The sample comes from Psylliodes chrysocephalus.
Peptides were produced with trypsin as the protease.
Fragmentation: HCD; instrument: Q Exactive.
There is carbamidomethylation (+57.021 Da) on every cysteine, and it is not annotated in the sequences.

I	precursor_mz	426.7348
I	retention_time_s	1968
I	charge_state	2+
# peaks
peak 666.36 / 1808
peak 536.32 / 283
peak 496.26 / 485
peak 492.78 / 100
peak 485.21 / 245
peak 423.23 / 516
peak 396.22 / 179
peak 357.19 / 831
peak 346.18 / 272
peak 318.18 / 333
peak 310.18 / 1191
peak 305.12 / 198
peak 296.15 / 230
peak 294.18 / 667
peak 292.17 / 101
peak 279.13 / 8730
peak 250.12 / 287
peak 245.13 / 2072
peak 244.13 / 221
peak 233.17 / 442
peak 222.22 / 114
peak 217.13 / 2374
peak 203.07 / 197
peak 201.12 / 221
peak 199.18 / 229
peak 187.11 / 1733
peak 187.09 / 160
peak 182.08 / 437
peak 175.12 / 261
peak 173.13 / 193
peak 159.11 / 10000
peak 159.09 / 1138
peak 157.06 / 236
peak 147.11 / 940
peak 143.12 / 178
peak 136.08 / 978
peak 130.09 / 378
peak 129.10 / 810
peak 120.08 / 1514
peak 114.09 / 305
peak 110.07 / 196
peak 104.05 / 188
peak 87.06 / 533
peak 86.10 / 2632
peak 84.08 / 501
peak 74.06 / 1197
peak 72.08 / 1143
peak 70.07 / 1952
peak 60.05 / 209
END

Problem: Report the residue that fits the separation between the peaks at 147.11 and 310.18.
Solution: Spacing 163.07 -> tyrosine (Y), residue mass 163.06.

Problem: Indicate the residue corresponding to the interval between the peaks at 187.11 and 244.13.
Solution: gap=57.02; residue=glycine (G); residue mass=57.02

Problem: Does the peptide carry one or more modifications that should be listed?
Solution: No modification to report.

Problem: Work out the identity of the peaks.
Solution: 60.05 (a1); 72.08 (imm V); 84.08 (imm K-17); 86.10 (imm L/I); 129.10 (y1-18); 130.09 (y1-17); 136.08 (imm Y); 147.11 (y1); 159.09 (imm W); 159.11 (a2); 187.11 (b2); 244.13 (b3); 292.17 (y2-18); 310.18 (y2); 357.19 (int(GLW)); 496.26 (y3); 666.36 (y5)

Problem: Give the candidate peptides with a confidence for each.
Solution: SVGLWYK - 0.98

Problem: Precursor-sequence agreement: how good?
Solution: Error in ppm: +1.1 (calculated m/z 426.7343).